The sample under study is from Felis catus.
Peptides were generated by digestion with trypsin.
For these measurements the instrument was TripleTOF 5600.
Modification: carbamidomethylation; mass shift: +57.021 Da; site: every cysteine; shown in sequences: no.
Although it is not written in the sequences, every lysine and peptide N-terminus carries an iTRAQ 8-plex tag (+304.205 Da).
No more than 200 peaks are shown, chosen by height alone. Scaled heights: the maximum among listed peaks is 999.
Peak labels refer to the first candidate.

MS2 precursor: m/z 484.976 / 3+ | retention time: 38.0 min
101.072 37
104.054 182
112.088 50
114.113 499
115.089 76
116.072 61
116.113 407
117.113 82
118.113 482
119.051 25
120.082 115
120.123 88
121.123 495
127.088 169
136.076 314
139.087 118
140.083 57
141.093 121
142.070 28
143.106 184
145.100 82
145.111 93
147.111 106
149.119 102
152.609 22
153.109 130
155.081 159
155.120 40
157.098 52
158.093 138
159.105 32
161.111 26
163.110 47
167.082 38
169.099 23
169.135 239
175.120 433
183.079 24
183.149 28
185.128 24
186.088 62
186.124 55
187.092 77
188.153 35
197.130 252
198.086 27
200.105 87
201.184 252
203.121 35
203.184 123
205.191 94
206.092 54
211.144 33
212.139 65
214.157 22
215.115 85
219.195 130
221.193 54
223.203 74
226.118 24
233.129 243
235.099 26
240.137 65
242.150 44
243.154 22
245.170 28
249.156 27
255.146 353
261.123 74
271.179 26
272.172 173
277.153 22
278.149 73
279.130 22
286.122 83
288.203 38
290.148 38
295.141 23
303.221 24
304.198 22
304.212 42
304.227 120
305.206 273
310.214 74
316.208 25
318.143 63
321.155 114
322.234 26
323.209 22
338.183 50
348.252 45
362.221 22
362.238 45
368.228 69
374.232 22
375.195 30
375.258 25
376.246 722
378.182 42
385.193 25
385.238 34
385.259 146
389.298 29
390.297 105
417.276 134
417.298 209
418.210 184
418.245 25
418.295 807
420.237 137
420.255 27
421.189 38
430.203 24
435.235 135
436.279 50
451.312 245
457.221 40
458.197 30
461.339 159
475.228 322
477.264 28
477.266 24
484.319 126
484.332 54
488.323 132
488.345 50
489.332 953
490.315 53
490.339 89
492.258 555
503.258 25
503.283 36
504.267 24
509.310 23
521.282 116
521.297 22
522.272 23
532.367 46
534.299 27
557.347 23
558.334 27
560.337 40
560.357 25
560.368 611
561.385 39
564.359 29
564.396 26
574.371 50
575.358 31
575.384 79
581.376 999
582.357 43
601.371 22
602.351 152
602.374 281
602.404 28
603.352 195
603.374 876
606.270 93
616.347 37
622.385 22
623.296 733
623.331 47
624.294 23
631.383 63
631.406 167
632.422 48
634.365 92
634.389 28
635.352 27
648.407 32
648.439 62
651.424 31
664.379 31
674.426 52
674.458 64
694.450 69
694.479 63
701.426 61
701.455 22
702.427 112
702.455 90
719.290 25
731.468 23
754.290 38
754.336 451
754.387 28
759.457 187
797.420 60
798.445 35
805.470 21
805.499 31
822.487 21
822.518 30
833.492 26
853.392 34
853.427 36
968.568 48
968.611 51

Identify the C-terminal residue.
R = arginine.

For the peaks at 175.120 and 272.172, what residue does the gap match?
The interval measures 97.052 and matches proline (P), residue mass 97.053.

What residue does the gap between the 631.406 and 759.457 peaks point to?
The gap amounts to 128.051; the matching residue is glutamine (Q) at residue mass 128.059.

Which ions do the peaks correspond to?
175.120: y1
272.172: y2
385.259: y3
581.376: y5
694.450: y6
822.518: y7
376.246: b1
489.332: b2
560.368: b3
631.406: b4
759.457: b5
158.093: y1-NH3
255.146: y2-NH3
368.228: y3-NH3
564.359: y5-NH3
805.499: y7-NH3
348.252: a1
461.339: a2
532.367: a3
731.468: a5
310.214: internal LPV
101.072: Imm-Q
114.113: tag reporter
116.113: tag reporter
117.113: tag reporter
118.113: tag reporter
120.123: tag reporter
490.339: b2+i

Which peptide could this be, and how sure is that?
1. ALAAQLPVLPR | firm, 99%

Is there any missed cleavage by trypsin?
Count: 0.

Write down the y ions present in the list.
y1, y2, y3, y5, y6 and y7.